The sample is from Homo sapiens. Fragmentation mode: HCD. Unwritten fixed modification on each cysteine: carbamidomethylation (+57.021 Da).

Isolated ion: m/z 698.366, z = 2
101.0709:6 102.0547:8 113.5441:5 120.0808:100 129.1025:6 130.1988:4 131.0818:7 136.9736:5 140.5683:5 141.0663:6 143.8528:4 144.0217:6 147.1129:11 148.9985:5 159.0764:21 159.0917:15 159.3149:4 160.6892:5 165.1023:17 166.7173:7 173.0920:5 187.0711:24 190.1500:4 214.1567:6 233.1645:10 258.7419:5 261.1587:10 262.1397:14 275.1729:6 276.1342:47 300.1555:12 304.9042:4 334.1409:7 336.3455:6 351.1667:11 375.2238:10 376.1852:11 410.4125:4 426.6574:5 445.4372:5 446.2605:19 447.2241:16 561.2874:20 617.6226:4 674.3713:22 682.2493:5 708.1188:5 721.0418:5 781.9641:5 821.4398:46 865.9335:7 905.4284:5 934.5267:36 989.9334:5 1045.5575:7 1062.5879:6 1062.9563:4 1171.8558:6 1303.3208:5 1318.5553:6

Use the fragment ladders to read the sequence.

In neutral form, the 2+ precursor at m/z 698.366 has a mass of 1394.717 Da.

Here is the y series, read from the C-terminus and starting from water plus a proton (19.018):
y1 147.1129: +128.0951 = K
y2 262.1397: +115.0268 = D
y3 375.2238: +113.0841 = L/I
y4 446.2605: +71.0367 = A
y5 561.2874: +115.0269 = D
y6 674.3713: +113.0839 = L/I
y7 821.4398: +147.0685 = F
y8 934.5267: +113.0869 = L/I
y9 1062.5879: +128.0612 = Q
The gap from the last y ion to the whole peptide (MH+) is 333.14, which corresponds to a gap that fits F + W (order open)

b ladder (N-terminus first), start = proton (1.007):
b(n) 187.0711: +186.0638 = a gap that fits W, or A + D, or E + G (order open)
b(n) 334.1409: +147.0698 = F

The steps fix (186.0638 Da)FQLFLDALDK, where a mass stands for residues that they leave open. Leu and Ile weigh the same, so both are written L.

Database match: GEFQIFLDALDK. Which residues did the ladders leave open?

GE accounts for the 186.0638 gap (calc. 186.064).
Whole peptide: calculated 1394.708 Da, measured 1394.717.

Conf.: 99%
Peak annotations: 147.1129: y1; 262.1397: y2; 375.2238: y3; 446.2605: y4; 561.2874: y5; 674.3713: y6; 821.4398: y7; 934.5267: y8; 1062.5879: y9; 187.0711: b2; 334.1409: b3; 129.1025: y1-H2O; 1045.5575: y9-NH3; 159.0764: a2; 233.1645: int. IF-CO; 261.1587: int. IF; 276.1342: int. FQ; 300.1555: int. LDA; 376.1852: int. FLD; 447.2241: int. FLDA; 101.0709: imm Q; 102.0547: imm E; 120.0808: imm F